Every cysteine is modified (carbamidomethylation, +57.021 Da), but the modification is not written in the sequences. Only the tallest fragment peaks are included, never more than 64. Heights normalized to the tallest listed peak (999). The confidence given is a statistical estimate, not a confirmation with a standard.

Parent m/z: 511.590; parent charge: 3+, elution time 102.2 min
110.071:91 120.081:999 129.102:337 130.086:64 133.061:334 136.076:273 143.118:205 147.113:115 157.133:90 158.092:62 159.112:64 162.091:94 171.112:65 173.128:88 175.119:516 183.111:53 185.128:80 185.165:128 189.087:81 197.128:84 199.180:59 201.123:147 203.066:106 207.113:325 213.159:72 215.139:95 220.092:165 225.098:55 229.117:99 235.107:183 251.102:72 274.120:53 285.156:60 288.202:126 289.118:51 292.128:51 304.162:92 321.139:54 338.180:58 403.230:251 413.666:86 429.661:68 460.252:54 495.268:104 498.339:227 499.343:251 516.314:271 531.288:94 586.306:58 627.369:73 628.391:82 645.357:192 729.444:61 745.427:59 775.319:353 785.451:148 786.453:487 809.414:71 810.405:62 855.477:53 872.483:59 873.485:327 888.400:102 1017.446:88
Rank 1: SVRDDSDLELVER (0.99)
Modifications: none; Elemental formula: C62H105N19O26; Bonds covered: 6 of 12; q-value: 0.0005; Measured neutral mass: 1531.748 Da; Stretches of unproven order: S1-D7
Peak labels: 175.12 = y(1)+, 304.16 = y(2)+, 403.23 = y(3)+, 516.31 = y(4)+, 645.36 = y(5)+, 775.32 = b(7)+, 888.40 = b(8)+, 1017.45 = b(9)+, 158.09 = y(1)-NH3+, 159.11 = a(2)+

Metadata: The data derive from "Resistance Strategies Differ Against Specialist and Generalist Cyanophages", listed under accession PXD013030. Experimental condition: organism: Synechococcus; treatment: cyanophage infection. Digest: trypsin. Instrument: Q Exactive (fragmentation by HCD).